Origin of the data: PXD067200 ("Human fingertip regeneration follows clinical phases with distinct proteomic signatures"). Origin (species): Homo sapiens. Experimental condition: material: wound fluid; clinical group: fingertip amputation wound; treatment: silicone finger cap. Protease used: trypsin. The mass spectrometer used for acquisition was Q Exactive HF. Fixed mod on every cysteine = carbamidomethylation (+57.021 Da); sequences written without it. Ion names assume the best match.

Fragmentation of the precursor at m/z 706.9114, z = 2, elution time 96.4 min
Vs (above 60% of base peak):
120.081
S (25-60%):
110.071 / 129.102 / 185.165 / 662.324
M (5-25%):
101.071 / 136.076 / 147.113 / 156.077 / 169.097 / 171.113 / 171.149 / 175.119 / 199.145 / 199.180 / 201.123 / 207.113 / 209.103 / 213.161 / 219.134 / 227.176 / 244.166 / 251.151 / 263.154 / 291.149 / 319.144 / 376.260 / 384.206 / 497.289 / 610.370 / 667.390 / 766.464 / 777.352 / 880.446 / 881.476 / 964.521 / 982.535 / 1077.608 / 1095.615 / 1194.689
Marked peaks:
- y2 +VT, 219.134
- b3 +VFH, 384.206
- b4 +L, 497.289
- b5 +L, 610.370
- b6 +G, 667.390
- b7 +V, 766.464
- b8 +D, 881.476
- b9 +T, 982.535
- b10 +L, 1095.615
- b11 +V, 1194.689
- y2-18, 201.123
- b9-18, 964.521
- b10-18, 1077.608
- internal-LG, 171.113
- internal-VV-28, 171.149
- internal-LV-28, 185.165
- internal-VV, 199.145
- internal-LL-28, 199.180
- internal-LV, 213.161
- internal-LL, 227.176
- internal-HL, 251.151
- immonium H, 110.071
- immonium F, 120.081
What it could be:
#1 VFHLLGVDTLVVT (99%)
PTMs: none
Formula: C67H109N15O18
Calculated monoisotopic mass: 1411.8075 Da
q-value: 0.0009
Protein match: Purine nucleoside phosphorylase (PNP, P00491)
Protein's organism: Homo sapiens
Neutral mass: 1411.808 Da
Termini: one end was not made by the enzyme
Order taken from the database: V1-H3, V12-T13